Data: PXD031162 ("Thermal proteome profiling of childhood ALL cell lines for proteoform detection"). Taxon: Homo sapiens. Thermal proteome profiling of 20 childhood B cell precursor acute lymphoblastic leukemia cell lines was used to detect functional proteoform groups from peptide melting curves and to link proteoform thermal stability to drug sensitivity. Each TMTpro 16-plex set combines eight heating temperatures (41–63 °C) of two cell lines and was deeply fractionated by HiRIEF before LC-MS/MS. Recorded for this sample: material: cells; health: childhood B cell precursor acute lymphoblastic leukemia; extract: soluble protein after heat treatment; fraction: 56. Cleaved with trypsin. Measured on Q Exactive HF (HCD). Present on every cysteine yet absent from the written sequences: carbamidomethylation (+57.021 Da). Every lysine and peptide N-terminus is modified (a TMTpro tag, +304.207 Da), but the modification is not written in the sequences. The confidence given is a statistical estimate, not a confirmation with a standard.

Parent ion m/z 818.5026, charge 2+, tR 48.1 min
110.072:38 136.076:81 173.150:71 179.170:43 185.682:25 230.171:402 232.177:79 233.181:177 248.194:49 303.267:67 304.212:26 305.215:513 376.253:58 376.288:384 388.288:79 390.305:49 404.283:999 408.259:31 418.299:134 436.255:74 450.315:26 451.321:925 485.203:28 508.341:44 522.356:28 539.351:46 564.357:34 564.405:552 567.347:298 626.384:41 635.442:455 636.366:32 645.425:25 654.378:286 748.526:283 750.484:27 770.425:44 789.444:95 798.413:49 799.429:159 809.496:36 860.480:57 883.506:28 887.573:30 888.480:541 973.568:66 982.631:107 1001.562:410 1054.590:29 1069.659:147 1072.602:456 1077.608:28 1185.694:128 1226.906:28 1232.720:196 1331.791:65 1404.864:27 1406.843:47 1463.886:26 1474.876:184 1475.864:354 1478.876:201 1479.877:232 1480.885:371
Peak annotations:
y1: 451.321
y2: 564.405
y3: 635.442
y4: 748.526
y6: 982.631
y7: 1069.659
y8: 1232.720
b1: 404.283
b2: 567.347
b3: 654.378
b5: 888.480
b6: 1001.562
b7: 1072.602
b8: 1185.694
b3-H2O: 636.366
b4-H2O: 799.429
b7-H2O: 1054.590
a1: 376.288
a2: 539.351
a3: 626.384
a5: 860.480
a6: 973.568
parent-H2O++: 809.496
internal YSYA: 485.203
immonium Y: 136.076
tag ion: 305.215
Best candidate: VYSYALALK (near certain, 99%)
Formula: C66[13C]14H128N12[15N]4O19; Calculated mass: 1634.9893 Da; Bond coverage: 7 of 8; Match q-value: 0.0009; Protein's organism: Homo sapiens; Neutral mass: 1634.991 Da; Order not fixed by the main ion series: Y4-A5